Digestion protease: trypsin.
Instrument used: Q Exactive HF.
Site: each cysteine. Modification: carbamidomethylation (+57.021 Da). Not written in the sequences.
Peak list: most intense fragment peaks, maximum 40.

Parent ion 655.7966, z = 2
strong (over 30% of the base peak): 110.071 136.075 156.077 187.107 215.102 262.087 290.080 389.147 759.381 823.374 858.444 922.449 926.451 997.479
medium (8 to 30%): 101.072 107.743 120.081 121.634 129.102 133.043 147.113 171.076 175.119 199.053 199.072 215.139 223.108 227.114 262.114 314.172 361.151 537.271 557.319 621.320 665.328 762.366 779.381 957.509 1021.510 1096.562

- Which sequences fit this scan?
  1) CEVVSDLM[Oxidation]WR | secure, 99%

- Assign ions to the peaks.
  a(1): 133.043
y(1): 175.119
a(2): 262.087
b(2): 290.080
a(3): 361.151
b(3): 389.147
y(4)-CH4SO: 557.319
y(4): 621.320
y(6)-CH4SO: 759.381
y(6): 823.374
y(7)-CH4SO: 858.444
y(7): 922.449
y(8)-CH4SO: 957.509
y(8): 1021.510
Looks chimeric with: DVVAFNQTNFR (2+, m/z 655.83): b(2) 215.102, b(3) 314.172, y(6) 779.381, y(7) 926.451, y(8) 997.479